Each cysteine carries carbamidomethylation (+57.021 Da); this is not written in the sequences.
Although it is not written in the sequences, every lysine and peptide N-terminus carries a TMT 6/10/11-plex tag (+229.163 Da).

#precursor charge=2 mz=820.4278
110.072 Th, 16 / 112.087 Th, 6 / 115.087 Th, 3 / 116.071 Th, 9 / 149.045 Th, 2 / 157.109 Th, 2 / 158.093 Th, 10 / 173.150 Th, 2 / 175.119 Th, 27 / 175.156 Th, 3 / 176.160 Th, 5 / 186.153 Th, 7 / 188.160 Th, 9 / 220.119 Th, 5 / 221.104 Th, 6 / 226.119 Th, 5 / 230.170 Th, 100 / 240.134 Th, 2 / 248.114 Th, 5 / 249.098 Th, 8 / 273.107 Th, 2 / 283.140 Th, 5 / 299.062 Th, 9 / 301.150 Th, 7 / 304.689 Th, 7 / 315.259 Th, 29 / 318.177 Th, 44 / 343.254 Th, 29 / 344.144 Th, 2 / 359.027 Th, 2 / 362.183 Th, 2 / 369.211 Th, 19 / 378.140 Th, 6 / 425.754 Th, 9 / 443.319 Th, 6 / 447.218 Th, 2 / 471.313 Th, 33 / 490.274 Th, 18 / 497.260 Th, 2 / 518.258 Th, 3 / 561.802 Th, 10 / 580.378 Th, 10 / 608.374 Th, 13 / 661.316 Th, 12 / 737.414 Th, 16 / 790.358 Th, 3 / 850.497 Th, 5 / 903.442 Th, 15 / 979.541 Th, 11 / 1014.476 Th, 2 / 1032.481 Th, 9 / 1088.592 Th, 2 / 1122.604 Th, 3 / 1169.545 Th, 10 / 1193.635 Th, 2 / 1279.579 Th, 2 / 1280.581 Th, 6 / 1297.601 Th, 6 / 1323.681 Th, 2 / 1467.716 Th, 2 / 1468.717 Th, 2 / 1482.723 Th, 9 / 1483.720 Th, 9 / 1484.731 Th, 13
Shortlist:
- IQHELEE[Methyl]AEE[Methyl]R 45%
- LQHELEE[Methyl]AEE[Methyl]R 45%
Leucine and isoleucine cannot be told apart here.
Observed mass: 1638.841 Da
Annotated peaks, taking the likeliest candidate: 175.119 y1, 318.177 y2, 447.218 y3, 518.258 y4, 661.316 y5, 790.358 y6, 903.442 y7, 1032.481 y8, 1169.545 y9, 1297.601 y10, 343.254 b1, 471.313 b2, 608.374 b3, 737.414 b4, 850.497 b5, 425.754 b5 2+, 979.541 b6, 490.274 b6 2+, 1122.604 b7, 561.802 b7 2+, 1193.635 b8, 157.109 y1-H2O, 158.093 y1-NH3, 301.150 y2-NH3, 1014.476 y8-H2O, 1280.581 y10-NH3, 315.259 a1, 443.319 a2, 580.378 a3, 273.107 internal EE[Methyl], 344.144 internal EE[Methyl]A, 110.072 imm H, 112.087 imm R-NH3, 230.170 tag ion

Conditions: Sampled organism(s): Mus musculus. Sample details: strain: C57BL/6 background; material: tibialis anterior muscle; health: mixed: healthy and Duchenne muscular dystrophy models; multiplexed genotypes: wild type, mdx, mdx52 (3 mice each); fraction: IEF fraction 66. The sample was digested using trypsin. Run on Q Exactive, fragmented with HCD.